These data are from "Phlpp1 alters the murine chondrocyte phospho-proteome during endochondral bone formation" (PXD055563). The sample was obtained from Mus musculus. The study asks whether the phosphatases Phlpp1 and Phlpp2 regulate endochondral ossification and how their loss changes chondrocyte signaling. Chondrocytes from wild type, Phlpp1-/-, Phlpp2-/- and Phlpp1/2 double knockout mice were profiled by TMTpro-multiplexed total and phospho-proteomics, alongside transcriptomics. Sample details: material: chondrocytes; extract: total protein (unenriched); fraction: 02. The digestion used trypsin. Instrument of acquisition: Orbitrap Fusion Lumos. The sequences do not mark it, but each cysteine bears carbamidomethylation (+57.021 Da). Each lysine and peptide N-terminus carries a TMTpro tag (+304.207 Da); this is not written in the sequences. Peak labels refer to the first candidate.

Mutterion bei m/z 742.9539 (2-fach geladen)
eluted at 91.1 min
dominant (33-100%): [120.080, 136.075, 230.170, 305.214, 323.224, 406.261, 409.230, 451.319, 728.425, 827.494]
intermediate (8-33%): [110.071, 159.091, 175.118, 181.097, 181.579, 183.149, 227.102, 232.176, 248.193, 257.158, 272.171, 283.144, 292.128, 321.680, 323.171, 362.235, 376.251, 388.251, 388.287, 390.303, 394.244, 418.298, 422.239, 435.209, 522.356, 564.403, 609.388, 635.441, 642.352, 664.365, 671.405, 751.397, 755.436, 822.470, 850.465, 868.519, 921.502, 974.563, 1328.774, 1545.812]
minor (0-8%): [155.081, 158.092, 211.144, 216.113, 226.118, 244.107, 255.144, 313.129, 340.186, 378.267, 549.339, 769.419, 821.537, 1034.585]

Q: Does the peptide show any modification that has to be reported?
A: Nope.

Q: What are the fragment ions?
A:
ion	m/z
y1+ +K	451.319
y2+ +L	564.403
y3+ +A	635.441
y5+ +SV	821.537
b1+ +L	418.298
b2+ +M	549.339
b3+ +D	664.365
b4+ +S	751.397
b5+ +V	850.465
b6+ +A	921.502
b7+ +L	1034.585
a1+	390.303
a5+	822.470
intact tag	305.214

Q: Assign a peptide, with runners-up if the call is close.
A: LMDSVALK
Confidence in the match: secure

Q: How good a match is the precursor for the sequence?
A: Computed m/z 742.9537, giving +0.2 ppm error.

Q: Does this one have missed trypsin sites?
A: None present.